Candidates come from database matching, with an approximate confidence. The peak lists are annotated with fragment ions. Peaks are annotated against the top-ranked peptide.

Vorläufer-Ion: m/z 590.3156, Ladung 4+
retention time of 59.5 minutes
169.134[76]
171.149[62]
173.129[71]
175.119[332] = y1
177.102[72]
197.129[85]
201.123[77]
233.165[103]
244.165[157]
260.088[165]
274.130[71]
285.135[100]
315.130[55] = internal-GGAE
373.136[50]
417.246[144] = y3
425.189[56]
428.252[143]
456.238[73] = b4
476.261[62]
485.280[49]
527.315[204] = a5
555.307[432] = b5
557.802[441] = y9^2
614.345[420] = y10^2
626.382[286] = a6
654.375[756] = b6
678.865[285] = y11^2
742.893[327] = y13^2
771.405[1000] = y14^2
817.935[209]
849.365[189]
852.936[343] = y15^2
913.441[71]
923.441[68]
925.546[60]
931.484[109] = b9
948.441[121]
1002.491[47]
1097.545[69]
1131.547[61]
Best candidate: VRPCVVYGGAEIGQQIRDLER (99%)
Calculated mass: 2357.2274 Da; Precursor mass error: +2.5 ppm; Explained intensity: 69%; Backbone bonds with an ion: 11 of 20; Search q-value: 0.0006

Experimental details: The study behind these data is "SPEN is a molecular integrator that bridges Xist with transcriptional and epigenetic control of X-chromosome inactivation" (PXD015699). Origin (species): Mus musculus. Recorded for this sample: material: nuclear extract; extract: GFP-trap immunoprecipitate. Proteolytic enzyme: trypsin. Fragmentation: HCD; instrument: Q Exactive HF-X.